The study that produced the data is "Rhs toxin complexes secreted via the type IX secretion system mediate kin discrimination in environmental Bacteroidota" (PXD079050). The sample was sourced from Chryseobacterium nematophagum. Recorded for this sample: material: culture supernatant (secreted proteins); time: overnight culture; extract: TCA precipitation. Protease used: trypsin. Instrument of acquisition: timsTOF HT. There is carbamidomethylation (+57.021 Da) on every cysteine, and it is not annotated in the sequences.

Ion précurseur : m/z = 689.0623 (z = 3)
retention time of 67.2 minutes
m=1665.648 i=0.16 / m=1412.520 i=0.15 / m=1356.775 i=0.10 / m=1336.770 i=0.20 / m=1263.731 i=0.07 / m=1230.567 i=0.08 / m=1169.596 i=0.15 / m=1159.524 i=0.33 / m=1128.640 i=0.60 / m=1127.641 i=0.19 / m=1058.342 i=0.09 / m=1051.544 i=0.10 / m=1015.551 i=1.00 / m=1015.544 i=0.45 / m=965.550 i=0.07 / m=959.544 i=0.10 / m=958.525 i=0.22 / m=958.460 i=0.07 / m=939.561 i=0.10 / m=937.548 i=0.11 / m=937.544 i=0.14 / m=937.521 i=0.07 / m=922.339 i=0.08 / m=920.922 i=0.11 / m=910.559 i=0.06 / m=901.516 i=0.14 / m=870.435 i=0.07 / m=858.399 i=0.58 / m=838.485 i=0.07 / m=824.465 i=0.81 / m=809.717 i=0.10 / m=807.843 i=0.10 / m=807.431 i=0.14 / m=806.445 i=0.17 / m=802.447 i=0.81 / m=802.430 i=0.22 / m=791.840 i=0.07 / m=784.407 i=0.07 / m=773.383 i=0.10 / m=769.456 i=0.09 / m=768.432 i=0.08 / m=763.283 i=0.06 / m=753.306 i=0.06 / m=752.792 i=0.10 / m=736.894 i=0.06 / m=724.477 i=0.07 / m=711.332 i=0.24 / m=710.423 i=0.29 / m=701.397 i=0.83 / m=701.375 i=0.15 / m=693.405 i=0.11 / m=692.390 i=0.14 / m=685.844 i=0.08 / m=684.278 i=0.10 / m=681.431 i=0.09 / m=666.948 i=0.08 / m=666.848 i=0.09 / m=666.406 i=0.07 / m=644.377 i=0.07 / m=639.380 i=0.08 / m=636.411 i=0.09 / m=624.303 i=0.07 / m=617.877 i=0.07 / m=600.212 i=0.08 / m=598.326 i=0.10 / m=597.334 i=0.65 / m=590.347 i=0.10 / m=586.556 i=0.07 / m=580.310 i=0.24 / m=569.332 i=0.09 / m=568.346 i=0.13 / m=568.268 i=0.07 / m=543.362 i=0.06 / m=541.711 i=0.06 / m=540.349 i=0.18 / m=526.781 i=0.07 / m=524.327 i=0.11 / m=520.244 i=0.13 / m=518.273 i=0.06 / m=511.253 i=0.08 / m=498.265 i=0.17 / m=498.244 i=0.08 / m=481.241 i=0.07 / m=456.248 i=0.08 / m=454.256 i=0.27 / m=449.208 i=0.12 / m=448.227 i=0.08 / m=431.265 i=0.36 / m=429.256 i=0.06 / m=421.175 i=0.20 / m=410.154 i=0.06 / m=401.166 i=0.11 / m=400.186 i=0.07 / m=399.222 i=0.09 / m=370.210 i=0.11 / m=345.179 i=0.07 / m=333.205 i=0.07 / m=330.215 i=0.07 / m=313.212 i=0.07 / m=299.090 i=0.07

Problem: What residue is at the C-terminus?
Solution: Lysine, written K.

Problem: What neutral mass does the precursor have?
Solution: Taking the proton mass 1.00728 off the m/z and then multiplying by 3 gives 2064.165 Da.

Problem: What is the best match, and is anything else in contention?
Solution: NAALGAVLGGIIGGVTGNVIGNK
Match confidence: almost certain

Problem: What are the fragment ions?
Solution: [(1015.551, "y11"), (701.397, "y7"), (802.447, "y8"), (824.465, "b10"), (597.334, "b7"), (1128.640, "y12"), (431.265, "y4"), (710.423, "b8"), (580.310, "b7-NH3"), (958.525, "y10"), (806.445, "b10-H2O"), (498.265, "b6"), (807.431, "b10-NH3"), (901.516, "y9"), (937.548, "b11"), (693.405, "b8-NH3"), (370.210, "b4"), (1263.731, "b15"), (481.241, "b6-NH3"), (644.377, "y6")]